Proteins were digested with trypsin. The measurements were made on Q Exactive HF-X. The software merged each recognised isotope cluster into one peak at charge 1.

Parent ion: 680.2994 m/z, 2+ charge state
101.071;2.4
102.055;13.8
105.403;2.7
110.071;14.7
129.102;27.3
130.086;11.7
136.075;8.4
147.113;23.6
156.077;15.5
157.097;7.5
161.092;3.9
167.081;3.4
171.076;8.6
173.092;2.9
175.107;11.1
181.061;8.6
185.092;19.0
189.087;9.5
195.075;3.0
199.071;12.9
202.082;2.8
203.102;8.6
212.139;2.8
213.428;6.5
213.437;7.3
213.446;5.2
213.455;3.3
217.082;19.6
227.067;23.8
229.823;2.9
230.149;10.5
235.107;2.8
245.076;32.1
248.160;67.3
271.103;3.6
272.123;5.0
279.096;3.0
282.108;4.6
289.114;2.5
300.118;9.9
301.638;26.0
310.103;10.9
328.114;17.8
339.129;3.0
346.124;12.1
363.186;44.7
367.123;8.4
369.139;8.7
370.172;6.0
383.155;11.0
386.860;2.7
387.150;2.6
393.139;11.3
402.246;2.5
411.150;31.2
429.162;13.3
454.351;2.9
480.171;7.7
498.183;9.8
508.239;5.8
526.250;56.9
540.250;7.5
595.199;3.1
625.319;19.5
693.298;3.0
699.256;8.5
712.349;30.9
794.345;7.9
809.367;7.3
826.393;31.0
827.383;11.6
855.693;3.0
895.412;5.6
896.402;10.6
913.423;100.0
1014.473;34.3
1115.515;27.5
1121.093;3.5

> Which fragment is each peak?
147.113 is y1, 248.160 is y2, 363.186 is y3, 526.250 is y4, 625.319 is y5, 712.349 is y6, 826.393 is y7, 913.423 is y8, 1014.473 is y9, 1115.515 is y10, 245.076 is b2, 346.124 is b3, 129.102 is y1-H2O, 130.086 is y1-NH3, 230.149 is y2-H2O, 508.239 is y4-H2O, 809.367 is y7-NH3, 895.412 is y8-H2O, 896.402 is y8-NH3, 227.067 is b2-H2O, 328.114 is b3-H2O, 429.162 is b4-H2O, 102.055 is a1, 217.082 is a2, 161.092 is internal-TS-CO, 171.076 is internal-TS-H2O, 175.107 is internal-TT-CO, 185.092 is internal-TT-H2O, 189.087 is internal-TS, 202.082 is internal-SN, 203.102 is internal-TT, 271.103 is internal-SNS-H2O, 279.096 is internal-YD, 289.114 is internal-SNS, 136.075 is imm Y

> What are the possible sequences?
EDTTSNSVYDTK
Estimated confidence: confident, 99%

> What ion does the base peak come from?
Ion y8 is the peak at m/z 913.423: the last 8 residues (SNSVYDTK), charge 1+.

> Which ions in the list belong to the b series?
b2 and b3.

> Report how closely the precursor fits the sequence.
Referenced to the computed m/z of 680.2992, the error is +0.4 ppm.